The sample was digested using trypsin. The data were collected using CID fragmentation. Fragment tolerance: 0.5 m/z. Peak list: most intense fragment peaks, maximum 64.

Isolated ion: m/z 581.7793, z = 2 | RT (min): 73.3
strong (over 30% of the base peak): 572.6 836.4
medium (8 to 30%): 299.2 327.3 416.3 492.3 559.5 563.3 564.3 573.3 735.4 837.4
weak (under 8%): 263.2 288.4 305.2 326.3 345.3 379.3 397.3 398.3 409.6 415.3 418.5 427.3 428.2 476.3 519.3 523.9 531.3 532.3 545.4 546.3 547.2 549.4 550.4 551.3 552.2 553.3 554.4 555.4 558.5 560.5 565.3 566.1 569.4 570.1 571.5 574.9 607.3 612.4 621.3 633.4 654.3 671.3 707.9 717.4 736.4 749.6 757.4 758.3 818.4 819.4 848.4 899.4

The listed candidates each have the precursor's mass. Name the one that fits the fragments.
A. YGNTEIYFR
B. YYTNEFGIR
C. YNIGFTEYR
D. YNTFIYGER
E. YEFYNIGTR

B
The counts of b and y ions that match are 2 for A, 11 for B, 0 for C, 2 for D and 2 for E.

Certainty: almost certain
Fragment assignments:
- y2, 288.4
- a2, 299.2
- b2 or y3-18, 327.3
- y3, 345.3
- b3, 428.2
- y4, 492.3
- p-18^2+, 572.6
- y5, 621.3
- b5-17, 654.3
- b5, 671.3
- y6-18, 717.4
- y6, 735.4
- y6 M+1, 736.4
- b6, 818.4
- y7, 836.4
- y7 M+1, 837.4